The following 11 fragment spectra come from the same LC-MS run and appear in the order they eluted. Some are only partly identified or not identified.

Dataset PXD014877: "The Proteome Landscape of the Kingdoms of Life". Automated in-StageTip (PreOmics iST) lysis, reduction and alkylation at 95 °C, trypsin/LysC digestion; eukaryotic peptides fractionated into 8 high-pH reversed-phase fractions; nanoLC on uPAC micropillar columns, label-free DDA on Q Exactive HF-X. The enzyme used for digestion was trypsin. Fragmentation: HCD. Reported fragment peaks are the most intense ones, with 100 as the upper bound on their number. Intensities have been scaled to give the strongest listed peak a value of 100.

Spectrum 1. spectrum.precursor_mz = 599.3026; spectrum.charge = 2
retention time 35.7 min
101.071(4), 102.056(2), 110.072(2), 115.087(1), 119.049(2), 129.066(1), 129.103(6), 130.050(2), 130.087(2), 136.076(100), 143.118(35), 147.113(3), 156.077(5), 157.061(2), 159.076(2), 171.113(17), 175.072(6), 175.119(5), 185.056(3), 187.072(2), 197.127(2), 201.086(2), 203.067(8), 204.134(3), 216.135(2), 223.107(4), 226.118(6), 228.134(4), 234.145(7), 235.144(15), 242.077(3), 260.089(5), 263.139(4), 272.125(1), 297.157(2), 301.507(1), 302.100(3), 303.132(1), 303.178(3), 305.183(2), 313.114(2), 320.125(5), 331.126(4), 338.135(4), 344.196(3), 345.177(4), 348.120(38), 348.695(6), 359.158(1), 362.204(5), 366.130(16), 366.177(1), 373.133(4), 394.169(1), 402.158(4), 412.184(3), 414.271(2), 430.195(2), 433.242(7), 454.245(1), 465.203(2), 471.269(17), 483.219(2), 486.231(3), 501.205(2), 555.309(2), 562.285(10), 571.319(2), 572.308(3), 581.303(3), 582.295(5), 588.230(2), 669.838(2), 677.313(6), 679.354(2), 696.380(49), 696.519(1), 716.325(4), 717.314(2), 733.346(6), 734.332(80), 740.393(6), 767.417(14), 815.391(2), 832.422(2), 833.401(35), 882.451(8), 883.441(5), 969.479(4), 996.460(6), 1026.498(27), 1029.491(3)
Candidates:
1. AVGSDAPQPAGAR isolated at M+1: highly likely
Fragment matches:
m/z 101.071: Imm-Q
m/z 143.118: a2
m/z 171.113: b2
m/z 175.119: y1
m/z 226.118: internal-PAG
m/z 228.134: b3
m/z 242.077: internal-GSD-H2O
m/z 260.089: internal-GSD
m/z 297.157: b4-H2O
m/z 303.178: y3
m/z 331.126: internal-GSDA
m/z 348.695: y7++
m/z 359.158: internal-VGSD
m/z 412.184: b5-H2O
m/z 430.195: b5
m/z 454.245: y5-NH3
m/z 471.269: y5
m/z 483.219: b6-H2O
m/z 582.295: y6-NH3
m/z 679.354: y7-NH3
m/z 696.380: y7
m/z 767.417: y8
m/z 882.451: y9
m/z 969.479: y10
m/z 1026.498: y11

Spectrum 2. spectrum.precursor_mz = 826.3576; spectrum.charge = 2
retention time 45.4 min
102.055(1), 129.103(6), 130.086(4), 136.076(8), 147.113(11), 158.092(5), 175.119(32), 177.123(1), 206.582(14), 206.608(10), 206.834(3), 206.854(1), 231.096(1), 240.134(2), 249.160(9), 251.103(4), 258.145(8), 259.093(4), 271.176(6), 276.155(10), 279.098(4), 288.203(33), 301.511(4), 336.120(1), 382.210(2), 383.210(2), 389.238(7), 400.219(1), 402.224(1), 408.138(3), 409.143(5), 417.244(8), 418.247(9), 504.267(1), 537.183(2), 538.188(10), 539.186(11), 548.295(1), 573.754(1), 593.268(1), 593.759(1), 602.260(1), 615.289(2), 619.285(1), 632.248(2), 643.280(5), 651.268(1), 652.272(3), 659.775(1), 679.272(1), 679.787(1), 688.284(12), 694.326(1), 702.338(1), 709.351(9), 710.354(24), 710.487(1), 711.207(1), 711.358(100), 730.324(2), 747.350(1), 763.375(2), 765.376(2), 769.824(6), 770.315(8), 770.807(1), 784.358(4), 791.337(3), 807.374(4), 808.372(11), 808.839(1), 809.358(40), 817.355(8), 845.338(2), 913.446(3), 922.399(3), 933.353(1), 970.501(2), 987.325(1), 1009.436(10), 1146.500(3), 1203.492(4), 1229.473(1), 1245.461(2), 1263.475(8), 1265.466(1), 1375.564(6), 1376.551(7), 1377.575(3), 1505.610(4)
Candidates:
1. LYGN[Deamidated]GHSDSSEDIEK: almost certain
Fragment matches:
m/z 102.055: Imm-E
m/z 129.103: y1-H2O
m/z 130.086: y1-NH3
m/z 136.076: Imm-Y
m/z 147.113: y1
m/z 249.160: a2
m/z 258.145: y2-H2O
m/z 276.155: y2
m/z 336.120: internal-YGN[Deamidated]
m/z 389.238: y3
m/z 504.267: y4
m/z 573.754: y10++
m/z 602.260: y11++
m/z 615.289: y5-H2O
m/z 632.248: b12++
m/z 643.280: b6
m/z 651.268: y12-NH3++
m/z 659.775: y12++
m/z 679.272: y13-H2O++
m/z 679.787: b13-H2O++
m/z 688.284: y13++
m/z 702.338: y6-H2O
m/z 730.324: b7
m/z 769.824: y14++
m/z 807.374: y7
m/z 817.355: parent-H2O++
m/z 845.338: b8
m/z 922.399: y8
m/z 1009.436: y9
m/z 1146.500: y10
m/z 1203.492: y11
m/z 1245.461: b12-H2O
m/z 1263.475: b12
m/z 1375.564: y13
m/z 1376.551: b13
m/z 1505.610: b14

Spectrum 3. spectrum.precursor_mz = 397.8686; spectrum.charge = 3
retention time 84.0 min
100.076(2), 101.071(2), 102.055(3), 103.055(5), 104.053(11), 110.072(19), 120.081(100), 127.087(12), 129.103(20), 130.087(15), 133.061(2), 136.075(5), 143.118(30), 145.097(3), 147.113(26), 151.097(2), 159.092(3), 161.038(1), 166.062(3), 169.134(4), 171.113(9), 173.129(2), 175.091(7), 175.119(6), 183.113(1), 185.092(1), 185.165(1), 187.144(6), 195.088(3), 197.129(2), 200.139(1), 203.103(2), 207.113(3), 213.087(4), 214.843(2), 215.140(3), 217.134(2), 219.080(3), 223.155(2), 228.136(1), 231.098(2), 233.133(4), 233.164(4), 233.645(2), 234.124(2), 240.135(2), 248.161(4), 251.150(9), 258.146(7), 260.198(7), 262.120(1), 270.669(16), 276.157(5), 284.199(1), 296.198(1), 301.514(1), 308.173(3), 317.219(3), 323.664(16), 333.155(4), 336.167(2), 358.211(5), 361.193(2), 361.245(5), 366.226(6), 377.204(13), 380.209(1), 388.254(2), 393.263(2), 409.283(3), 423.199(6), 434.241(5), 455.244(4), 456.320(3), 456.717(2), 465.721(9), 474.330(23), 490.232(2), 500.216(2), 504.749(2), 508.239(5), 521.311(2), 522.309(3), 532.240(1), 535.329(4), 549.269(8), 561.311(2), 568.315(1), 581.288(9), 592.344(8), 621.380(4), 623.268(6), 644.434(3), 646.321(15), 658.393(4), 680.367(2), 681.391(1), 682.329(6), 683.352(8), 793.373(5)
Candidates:
1. FLHGIDMTEK isolated at M+1: almost certain
Fragment matches:
m/z 102.055: Imm-E
m/z 104.053: Imm-M
m/z 110.072: Imm-H
m/z 120.081: Imm-F
m/z 129.103: y1-H2O
m/z 130.087: y1-NH3
m/z 147.113: y1
m/z 233.164: a2
m/z 258.146: y2-H2O
m/z 276.157: y2
m/z 308.173: internal-LHG
m/z 377.204: y3
m/z 380.209: b3-H2O
m/z 423.199: internal-HGID
m/z 455.244: b4
m/z 456.717: y8-H2O++
m/z 465.721: y8++
m/z 490.232: y4-H2O
m/z 508.239: y4
m/z 568.315: b5
m/z 623.268: y5
m/z 683.352: b6
m/z 793.373: y7

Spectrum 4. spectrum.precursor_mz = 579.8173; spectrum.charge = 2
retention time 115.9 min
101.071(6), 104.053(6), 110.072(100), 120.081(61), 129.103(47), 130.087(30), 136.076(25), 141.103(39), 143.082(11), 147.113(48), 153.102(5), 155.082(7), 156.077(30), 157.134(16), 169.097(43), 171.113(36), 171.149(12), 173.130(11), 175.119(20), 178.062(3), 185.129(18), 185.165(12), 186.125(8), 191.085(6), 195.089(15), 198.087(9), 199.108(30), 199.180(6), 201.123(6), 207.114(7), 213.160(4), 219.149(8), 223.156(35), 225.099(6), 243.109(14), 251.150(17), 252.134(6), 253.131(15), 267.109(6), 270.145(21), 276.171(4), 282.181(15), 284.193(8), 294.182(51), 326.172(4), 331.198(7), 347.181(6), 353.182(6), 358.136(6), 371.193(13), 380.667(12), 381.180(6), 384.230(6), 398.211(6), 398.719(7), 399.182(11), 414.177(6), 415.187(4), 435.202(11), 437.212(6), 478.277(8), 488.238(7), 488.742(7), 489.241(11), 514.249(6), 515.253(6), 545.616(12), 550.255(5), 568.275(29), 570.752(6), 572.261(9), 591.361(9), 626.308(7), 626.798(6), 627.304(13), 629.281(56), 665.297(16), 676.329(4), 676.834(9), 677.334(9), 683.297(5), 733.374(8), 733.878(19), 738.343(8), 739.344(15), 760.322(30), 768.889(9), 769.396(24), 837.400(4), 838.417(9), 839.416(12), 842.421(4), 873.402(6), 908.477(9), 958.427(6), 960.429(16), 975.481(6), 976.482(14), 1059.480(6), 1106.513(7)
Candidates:
1. HINLLPLDSH: more likely than not
Fragment matches:
m/z 110.072: Imm-H
m/z 156.077: y1
m/z 223.156: a2
m/z 225.099: y2-H2O
m/z 243.109: y2
m/z 251.150: b2
m/z 347.181: b3-H2O
m/z 358.136: y3
m/z 478.277: b4
m/z 568.275: y5
m/z 591.361: b5
m/z 908.477: y8

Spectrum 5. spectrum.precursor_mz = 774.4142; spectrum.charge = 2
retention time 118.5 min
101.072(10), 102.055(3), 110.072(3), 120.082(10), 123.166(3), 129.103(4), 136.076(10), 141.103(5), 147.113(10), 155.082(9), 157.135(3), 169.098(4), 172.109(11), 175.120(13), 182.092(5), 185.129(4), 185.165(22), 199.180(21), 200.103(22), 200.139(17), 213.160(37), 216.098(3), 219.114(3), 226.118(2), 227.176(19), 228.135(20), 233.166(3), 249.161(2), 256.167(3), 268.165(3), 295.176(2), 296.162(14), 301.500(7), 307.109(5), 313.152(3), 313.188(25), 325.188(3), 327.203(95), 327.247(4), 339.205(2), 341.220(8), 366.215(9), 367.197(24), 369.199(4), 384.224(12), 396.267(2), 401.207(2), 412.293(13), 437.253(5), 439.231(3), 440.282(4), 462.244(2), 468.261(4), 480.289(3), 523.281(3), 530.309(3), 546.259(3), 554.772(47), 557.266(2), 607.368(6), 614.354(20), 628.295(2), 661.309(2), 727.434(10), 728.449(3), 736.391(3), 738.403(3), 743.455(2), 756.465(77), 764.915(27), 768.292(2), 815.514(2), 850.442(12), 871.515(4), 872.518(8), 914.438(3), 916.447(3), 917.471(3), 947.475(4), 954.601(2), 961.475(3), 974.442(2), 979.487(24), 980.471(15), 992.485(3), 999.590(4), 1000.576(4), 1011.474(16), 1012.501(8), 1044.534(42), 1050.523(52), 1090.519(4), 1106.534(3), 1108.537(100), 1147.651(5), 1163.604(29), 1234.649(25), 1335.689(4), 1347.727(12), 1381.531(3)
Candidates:
1. QALALAENEGIYVR isolated at M+1: almost certain
Fragment matches:
m/z 101.072: a1
m/z 102.055: Imm-E
m/z 136.076: Imm-Y
m/z 172.109: a2
m/z 175.120: y1
m/z 182.092: b2-H2O
m/z 200.103: b2
m/z 256.167: internal-ALA
m/z 295.176: b3-H2O
m/z 296.162: b3-NH3
m/z 313.188: b3
m/z 366.215: b4-H2O
m/z 367.197: b4-NH3
m/z 384.224: b4
m/z 437.253: y3
m/z 480.289: b5-NH3
m/z 736.391: y6
m/z 764.915: parent-H2O++
m/z 850.442: y7
m/z 961.475: y8-H2O
m/z 979.487: y8
m/z 980.471: b10-NH3
m/z 1050.523: y9
m/z 1163.604: y10
m/z 1234.649: y11
m/z 1347.727: y12

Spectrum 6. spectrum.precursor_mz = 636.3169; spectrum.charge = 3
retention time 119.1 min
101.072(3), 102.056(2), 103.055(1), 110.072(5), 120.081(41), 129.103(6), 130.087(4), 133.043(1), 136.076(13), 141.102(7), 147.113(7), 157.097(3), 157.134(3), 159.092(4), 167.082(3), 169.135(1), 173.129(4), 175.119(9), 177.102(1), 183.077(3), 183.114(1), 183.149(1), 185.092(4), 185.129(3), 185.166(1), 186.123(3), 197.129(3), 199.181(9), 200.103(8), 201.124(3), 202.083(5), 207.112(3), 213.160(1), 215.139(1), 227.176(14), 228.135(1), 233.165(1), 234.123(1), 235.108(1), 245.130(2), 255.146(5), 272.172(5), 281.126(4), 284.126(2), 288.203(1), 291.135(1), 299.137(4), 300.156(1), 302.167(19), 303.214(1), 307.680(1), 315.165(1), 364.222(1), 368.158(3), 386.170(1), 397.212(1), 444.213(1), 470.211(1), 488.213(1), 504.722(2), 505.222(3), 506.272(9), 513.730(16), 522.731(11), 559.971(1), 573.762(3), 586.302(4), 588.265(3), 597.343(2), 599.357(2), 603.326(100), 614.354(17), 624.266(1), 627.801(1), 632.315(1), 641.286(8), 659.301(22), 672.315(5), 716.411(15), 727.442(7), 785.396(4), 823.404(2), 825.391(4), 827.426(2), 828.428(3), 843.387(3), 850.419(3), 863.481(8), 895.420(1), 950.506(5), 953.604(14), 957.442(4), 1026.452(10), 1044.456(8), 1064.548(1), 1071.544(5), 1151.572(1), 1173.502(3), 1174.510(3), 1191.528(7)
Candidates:
1. K[Carbamidomethyl]EEGSAPSNSFIPSFPR: more likely than not
2. KE[Carbamidomethyl]EGSAPSNSFIPSFPR: less likely
3. [Carbamidomethyl]-KEEGSAPSNSFIPSFPR: less likely
The site of the modification is ambiguous.
Fragment matches under the best match:
m/z 102.056: Imm-E
m/z 120.081: Imm-F
m/z 157.097: internal-PS-CO
m/z 167.082: internal-PS-H2O
m/z 175.119: y1
m/z 185.092: internal-PS
m/z 202.083: internal-SN
m/z 207.112: internal-SF-CO
m/z 235.108: internal-SF
m/z 245.130: y4-NH3++
m/z 255.146: y2-NH3
m/z 272.172: y2
m/z 281.126: internal-PSN-H2O
m/z 299.137: internal-PSN
m/z 302.167: y5++
m/z 315.165: b2
m/z 386.170: internal-PSNS
m/z 444.213: b3
m/z 470.211: b9-H2O++
m/z 506.272: y4
m/z 513.730: b10-H2O++
m/z 522.731: b10++
m/z 586.302: y5-NH3
m/z 588.265: b5
m/z 603.326: y5
m/z 641.286: b6-H2O
m/z 659.301: b6
m/z 716.411: y6
m/z 843.387: b8
m/z 863.481: y7
m/z 950.506: y8
m/z 957.442: b9
m/z 1026.452: b10-H2O
m/z 1044.456: b10
m/z 1064.548: y9
m/z 1151.572: y10
m/z 1173.502: b11-H2O
m/z 1174.510: b11-NH3
m/z 1191.528: b11

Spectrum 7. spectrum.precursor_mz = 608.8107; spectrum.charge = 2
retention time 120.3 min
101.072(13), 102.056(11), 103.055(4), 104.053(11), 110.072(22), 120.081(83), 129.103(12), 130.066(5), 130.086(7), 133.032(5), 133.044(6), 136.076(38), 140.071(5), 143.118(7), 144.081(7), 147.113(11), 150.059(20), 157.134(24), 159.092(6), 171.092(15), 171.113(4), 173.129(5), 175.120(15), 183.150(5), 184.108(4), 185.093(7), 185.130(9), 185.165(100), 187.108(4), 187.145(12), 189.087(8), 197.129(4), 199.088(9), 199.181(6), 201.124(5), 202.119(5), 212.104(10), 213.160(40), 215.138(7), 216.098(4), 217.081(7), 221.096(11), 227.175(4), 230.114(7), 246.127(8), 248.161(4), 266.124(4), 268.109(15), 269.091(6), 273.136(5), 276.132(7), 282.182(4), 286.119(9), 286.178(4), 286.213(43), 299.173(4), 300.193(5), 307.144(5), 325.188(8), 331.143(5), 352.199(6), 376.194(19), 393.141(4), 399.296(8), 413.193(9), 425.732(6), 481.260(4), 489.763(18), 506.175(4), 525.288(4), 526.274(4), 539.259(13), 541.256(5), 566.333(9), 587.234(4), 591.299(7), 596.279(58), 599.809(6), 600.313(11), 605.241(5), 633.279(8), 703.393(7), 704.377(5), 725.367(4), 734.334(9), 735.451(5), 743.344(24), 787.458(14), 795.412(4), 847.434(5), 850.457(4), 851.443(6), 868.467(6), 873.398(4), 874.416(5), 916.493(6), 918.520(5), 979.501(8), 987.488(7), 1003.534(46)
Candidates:
1. QTLIQHFQAM: almost certain
Fragment matches:
m/z 101.072: a1
m/z 104.053: Imm-M
m/z 110.072: Imm-H
m/z 120.081: Imm-F
m/z 150.059: y1
m/z 202.119: a2
m/z 212.104: b2-H2O
m/z 221.096: y2
m/z 230.114: b2
m/z 325.188: b3-H2O
m/z 331.143: y3-H2O
m/z 352.199: b6-H2O++
m/z 413.193: internal-QHF
m/z 425.732: b7-H2O++
m/z 489.763: b8-H2O++
m/z 525.288: b9-H2O++
m/z 526.274: internal-IQHF
m/z 566.333: b5-H2O
m/z 599.809: parent-H2O++
m/z 633.279: y5
m/z 703.393: b6-H2O
m/z 704.377: b6-NH3
m/z 850.457: b7-H2O
m/z 851.443: b7-NH3
m/z 868.467: b7
m/z 874.416: y7
m/z 979.501: b8-NH3
m/z 987.488: y8

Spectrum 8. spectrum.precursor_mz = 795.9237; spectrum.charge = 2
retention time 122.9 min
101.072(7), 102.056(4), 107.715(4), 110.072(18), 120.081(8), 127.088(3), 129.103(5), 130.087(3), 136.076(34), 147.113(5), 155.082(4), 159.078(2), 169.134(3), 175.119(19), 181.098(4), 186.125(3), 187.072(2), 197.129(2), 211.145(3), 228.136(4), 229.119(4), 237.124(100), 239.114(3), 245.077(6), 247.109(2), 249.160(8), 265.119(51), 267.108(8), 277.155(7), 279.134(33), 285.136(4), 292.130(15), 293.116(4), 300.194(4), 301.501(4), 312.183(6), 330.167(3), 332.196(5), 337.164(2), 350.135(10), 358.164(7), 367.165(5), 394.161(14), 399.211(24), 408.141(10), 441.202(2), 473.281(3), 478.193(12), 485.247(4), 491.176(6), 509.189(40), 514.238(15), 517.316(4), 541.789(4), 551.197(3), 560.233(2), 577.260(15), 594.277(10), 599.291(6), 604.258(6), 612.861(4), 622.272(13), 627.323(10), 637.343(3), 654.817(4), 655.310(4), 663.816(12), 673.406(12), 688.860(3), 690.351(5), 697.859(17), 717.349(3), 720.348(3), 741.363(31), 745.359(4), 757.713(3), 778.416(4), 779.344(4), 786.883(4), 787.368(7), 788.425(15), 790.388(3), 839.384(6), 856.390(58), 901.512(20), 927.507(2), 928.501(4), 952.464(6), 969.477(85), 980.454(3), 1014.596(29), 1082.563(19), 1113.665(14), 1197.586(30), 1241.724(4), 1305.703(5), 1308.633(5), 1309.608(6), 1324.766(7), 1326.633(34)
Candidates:
1. DAYQVILDGVK[Carbamidomethyl]GGAK: more likely than not
Fragment matches:
m/z 101.072: Imm-Q
m/z 129.103: y1-H2O
m/z 130.087: y1-NH3
m/z 136.076: Imm-Y
m/z 147.113: y1
m/z 159.078: a2
m/z 187.072: b2
m/z 332.196: y4
m/z 350.135: b3
m/z 478.193: b4
m/z 517.316: y5
m/z 560.233: b5-NH3
m/z 577.260: b5
m/z 612.861: y12-NH3++
m/z 673.406: y7
m/z 690.351: b6
m/z 788.425: y8
m/z 901.512: y9
m/z 1014.596: y10
m/z 1113.665: y11
m/z 1241.724: y12

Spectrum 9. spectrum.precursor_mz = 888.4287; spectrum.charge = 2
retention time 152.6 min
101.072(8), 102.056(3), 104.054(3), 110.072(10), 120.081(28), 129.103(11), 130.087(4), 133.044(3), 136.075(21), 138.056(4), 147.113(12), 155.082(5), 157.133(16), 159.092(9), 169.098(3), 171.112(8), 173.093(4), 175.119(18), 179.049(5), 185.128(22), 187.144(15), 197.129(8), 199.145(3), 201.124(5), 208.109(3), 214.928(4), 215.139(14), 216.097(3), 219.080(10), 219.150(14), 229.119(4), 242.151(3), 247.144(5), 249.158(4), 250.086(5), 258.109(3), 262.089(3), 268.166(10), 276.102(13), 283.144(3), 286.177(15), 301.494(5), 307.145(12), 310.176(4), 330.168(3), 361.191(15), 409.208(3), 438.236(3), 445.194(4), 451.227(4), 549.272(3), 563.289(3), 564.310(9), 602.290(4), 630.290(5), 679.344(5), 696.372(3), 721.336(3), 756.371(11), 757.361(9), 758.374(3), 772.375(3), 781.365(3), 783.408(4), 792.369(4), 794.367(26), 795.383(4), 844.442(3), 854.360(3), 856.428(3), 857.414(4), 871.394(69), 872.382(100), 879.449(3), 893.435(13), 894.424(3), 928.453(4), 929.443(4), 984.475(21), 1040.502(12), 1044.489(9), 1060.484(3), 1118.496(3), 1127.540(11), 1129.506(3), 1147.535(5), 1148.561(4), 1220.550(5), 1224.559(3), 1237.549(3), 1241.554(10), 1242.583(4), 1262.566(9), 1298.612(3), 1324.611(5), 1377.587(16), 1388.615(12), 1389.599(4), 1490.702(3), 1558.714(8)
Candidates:
1. ALTLDDYLN[Deamidated]GNFQYK: highly likely
2. ALTLDDYLNGN[Deamidated]FQYK: less likely
The site of the modification is ambiguous.
Fragment matches under the best match:
m/z 101.072: Imm-Q
m/z 120.081: Imm-F
m/z 129.103: y1-H2O
m/z 130.087: y1-NH3
m/z 136.075: Imm-Y
m/z 147.113: y1
m/z 157.133: a2
m/z 185.128: b2
m/z 268.166: b3-H2O
m/z 286.177: b3
m/z 310.176: y2
m/z 330.168: internal-TLD
m/z 438.236: y3
m/z 445.194: internal-TLDD
m/z 756.371: y6
m/z 792.369: b7
m/z 854.360: y7-NH3
m/z 871.394: y7
m/z 984.475: y8
m/z 1060.484: b10-NH3
m/z 1147.535: y9
m/z 1262.566: y10
m/z 1377.587: y11
m/z 1490.702: y12

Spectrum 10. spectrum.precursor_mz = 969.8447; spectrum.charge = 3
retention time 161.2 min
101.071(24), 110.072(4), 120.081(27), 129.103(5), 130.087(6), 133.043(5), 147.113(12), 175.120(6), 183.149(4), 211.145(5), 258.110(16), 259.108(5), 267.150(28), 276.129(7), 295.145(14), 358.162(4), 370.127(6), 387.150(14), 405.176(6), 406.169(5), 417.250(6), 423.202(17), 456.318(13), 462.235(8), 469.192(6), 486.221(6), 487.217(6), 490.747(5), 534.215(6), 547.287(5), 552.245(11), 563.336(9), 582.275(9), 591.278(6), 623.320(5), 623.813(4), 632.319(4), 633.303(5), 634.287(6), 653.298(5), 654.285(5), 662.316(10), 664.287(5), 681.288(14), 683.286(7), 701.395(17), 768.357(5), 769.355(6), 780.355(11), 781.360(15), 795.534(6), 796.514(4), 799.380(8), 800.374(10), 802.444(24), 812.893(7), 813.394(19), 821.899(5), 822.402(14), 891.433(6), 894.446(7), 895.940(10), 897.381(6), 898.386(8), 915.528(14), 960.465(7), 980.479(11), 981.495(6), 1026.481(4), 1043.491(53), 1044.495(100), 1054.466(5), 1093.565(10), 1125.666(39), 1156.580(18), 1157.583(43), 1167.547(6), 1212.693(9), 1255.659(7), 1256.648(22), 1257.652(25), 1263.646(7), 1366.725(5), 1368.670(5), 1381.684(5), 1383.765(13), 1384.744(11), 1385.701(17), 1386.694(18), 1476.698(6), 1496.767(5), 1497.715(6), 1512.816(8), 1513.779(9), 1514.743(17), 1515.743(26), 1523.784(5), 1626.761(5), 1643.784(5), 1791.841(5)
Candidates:
1. ILHSQGTNELSTLEGNSPLLTGQVLER isolated at M+1: highly likely
Fragment matches:
m/z 101.071: Imm-Q
m/z 110.072: Imm-H
m/z 175.120: y1
m/z 417.250: y3
m/z 490.747: b9++
m/z 547.287: b10++
m/z 563.336: y10++
m/z 632.319: b12-H2O++
m/z 701.395: y6
m/z 802.444: y7
m/z 891.433: b17++
m/z 915.528: y8
m/z 980.479: b9
m/z 1093.565: b10
m/z 1125.666: y10
m/z 1212.693: y11
m/z 1263.646: b12-H2O
m/z 1366.725: b26++
m/z 1383.765: y13
m/z 1512.816: y14
m/z 1523.784: b14

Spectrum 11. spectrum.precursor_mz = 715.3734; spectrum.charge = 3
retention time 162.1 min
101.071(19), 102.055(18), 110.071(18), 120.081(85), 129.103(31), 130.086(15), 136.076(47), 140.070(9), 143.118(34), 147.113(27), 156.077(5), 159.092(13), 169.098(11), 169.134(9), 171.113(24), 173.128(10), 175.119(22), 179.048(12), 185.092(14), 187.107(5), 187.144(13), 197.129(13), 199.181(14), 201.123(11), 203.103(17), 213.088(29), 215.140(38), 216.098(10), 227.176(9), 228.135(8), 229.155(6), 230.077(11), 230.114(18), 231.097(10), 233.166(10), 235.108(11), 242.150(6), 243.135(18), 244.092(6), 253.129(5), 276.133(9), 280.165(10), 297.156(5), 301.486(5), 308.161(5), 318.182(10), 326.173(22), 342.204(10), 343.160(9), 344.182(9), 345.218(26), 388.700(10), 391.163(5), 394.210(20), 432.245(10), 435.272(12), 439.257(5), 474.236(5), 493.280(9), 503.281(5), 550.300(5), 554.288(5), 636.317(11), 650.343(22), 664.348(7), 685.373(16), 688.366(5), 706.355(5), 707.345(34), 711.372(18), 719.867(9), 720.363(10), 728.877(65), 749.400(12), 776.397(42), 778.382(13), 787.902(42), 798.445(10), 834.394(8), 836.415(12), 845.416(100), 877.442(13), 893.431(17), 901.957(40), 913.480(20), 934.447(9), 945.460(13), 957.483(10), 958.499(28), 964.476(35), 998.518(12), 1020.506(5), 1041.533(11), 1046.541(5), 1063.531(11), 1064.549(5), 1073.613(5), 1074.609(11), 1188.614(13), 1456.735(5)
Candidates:
1. AVFSSPVPPAQVSTPEDFIR: almost certain
Fragment matches:
m/z 101.071: Imm-Q
m/z 102.055: Imm-E
m/z 120.081: Imm-F
m/z 143.118: a2
m/z 171.113: b2
m/z 175.119: y1
m/z 297.156: internal-PAQ
m/z 318.182: b3
m/z 388.700: y6++
m/z 394.210: internal-PPAQ
m/z 435.272: y3
m/z 474.236: b5-H2O
m/z 493.280: internal-PPAQV
m/z 550.300: y4
m/z 688.366: b7
m/z 719.867: y13-H2O++
m/z 720.363: y13-NH3++
m/z 728.877: y13++
m/z 776.397: y6
m/z 877.442: y7
m/z 964.476: y8
m/z 1063.531: y9
m/z 1064.549: b11-NH3
m/z 1456.735: y13